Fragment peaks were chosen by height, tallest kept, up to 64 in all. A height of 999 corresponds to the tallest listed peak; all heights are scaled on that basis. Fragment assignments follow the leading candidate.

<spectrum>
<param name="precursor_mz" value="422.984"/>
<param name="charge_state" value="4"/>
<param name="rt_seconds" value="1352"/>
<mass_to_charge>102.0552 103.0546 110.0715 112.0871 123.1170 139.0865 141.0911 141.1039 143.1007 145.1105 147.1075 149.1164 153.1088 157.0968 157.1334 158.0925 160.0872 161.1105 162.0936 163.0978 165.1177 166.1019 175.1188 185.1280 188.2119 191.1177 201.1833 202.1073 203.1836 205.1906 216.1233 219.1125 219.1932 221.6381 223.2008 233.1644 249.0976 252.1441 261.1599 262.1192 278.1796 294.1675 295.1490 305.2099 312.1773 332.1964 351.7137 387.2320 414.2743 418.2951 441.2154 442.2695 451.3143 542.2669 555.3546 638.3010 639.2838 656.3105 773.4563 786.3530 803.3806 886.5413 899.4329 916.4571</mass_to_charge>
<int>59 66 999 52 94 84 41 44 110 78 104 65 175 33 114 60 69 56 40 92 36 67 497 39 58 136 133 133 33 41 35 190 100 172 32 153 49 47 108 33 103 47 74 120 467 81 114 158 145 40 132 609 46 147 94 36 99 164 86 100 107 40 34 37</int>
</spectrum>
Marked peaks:
m/z 175.1188: y1 +R
m/z 312.1773: y2 +H
m/z 441.2154: y3 +E
m/z 542.2669: y4 +T
m/z 656.3105: y5 +N
m/z 803.3806: y6 +F
m/z 916.4571: y7 +L
m/z 442.2695: b1 +[iTRAQ8plex]-H
m/z 221.6381: b1(2+)
m/z 555.3546: b2 +I
m/z 278.1796: b2(2+)
m/z 351.7137: b3(2+) +F
m/z 773.4563: b4 +A
m/z 387.2320: b4(2+)
m/z 886.5413: b5 +L
m/z 158.0925: y1-NH3
m/z 294.1675: y2-H2O
m/z 295.1490: y2-NH3
m/z 638.3010: y5-H2O
m/z 639.2838: y5-NH3
m/z 786.3530: y6-NH3
m/z 899.4329: y7-NH3
m/z 414.2743: a1
m/z 157.1334: int AL-CO
m/z 185.1280: int AL
m/z 191.1177: int FA-CO
m/z 219.1125: int FA
m/z 233.1644: int IF-CO
m/z 261.1599: int IF
m/z 262.1192: int FN
m/z 332.1964: int IFA
m/z 102.0552: imm(E)
m/z 110.0715: imm(H)
m/z 112.0871: imm(R-NH3)
m/z 305.2099: whole tag
Match: [iTRAQ8plex]-HIFALFNTEHR [high]
Modifications: an iTRAQ 8-plex tag on the N-terminus
Molecular formula: C71[13C]7H117N22[15N]O19
Backbone bonds with an ion: 10 of 10
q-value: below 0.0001
Source protein: Dynamin 1 (A0A3Q1EL23)
Residues: 176-186
Measured neutral mass: 1687.907 Da

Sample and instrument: Biological source: Acanthochromis polyacanthus. Experimental condition: material: whole brain; time: juvenile, 5 weeks old; extract: protein, tryptic peptides, SCX fractionated; mixed channels: control and elevated CO2 (short-term, long-term, inter-generational) for sensitive and tolerant parental phenotypes. Proteins were subjected to digestion with trypsin. Measured on Q Exactive HF.